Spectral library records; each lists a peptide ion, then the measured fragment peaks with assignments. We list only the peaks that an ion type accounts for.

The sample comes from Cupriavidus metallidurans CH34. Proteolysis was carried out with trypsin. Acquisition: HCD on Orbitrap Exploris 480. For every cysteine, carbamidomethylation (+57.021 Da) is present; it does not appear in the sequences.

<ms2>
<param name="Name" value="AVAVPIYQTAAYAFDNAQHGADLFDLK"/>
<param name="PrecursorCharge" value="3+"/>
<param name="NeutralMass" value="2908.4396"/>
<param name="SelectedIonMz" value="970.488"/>
<mzs>201.123 211.144 212.104 229.118 230.114 242.150 260.197 292.129 313.223 341.218 374.207 375.221 393.177 502.266 522.299 603.314 635.377 674.349 750.402 878.462 948.440 983.963 1015.516 1034.486 1126.549 1214.617 1215.610 1285.111 1328.651 1443.683 1590.757 1661.793 1824.863 1825.862 1895.898 1966.934</mzs>
<intensities>5 23 3 7 6 100 14 7 14 8 12 6 3 12 4 6 6 5 3 11 4 3 11 4 3 3 3 5 8 6 8 11 7 9 8 5</intensities>
<label>"int. DL-CO" "int. PI" "int. QT-H2O" "int. DL" "int. QT" "b3+" "y2+" "int. YQ" "a4+" "b4+" "int. PIY" "y3+" "int. YQT" "int. PIYQ" "y4+" "int. PIYQT" "y5+" "int. PIYQTA" "y6+" "y8+" "y17++" "y18++" "y9+" "y19++" "y10-NH3+" "y11+" "y11+ 13C" "y23++" "y12+" "y13+" "y14+" "y15+" "y16+" "y16+ 13C" "y17+" "y18+"</label>
</ms2>
Reliability: 99%